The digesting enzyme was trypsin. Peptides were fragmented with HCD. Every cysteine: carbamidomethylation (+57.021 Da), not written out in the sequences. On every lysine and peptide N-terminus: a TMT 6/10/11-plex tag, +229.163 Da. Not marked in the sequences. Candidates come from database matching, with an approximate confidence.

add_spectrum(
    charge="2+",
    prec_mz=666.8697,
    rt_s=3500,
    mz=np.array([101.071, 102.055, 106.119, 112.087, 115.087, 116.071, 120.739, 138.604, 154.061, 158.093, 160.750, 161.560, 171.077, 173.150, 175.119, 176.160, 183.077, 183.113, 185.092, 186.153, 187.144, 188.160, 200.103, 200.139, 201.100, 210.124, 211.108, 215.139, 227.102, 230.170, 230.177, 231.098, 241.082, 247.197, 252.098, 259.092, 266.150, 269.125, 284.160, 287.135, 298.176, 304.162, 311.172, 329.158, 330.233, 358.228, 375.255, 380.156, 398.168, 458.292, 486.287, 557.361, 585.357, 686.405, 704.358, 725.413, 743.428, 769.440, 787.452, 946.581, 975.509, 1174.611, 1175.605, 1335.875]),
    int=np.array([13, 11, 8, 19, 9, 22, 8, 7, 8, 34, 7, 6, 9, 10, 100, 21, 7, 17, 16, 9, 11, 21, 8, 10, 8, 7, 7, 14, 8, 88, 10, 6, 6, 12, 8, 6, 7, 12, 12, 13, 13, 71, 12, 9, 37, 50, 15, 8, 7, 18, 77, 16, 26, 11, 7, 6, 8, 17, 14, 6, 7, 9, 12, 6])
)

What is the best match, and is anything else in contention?
  QQVTTLEER | secure

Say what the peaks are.
Imm-Q (101.071); Imm-E (102.055); Imm-R-NH3 (112.087); y1-NH3 (158.093); y1 (175.119); int TL-CO (187.144); int TL (215.139); intact tag (230.170); int EE-CO (231.098); int EE-H2O (241.082); int EE (259.092); y2-NH3 (287.135); y2 (304.162); a1 (330.233); b1 (358.228); a2 (458.292); b2 (486.287); a3 (557.361); b3 (585.357); b4 (686.405); b5-H2O (769.440); b5 (787.452); y8 (975.509)

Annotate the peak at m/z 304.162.
Identity of m/z 304.162: y2 - the last 2 residues (ER), charge 1+.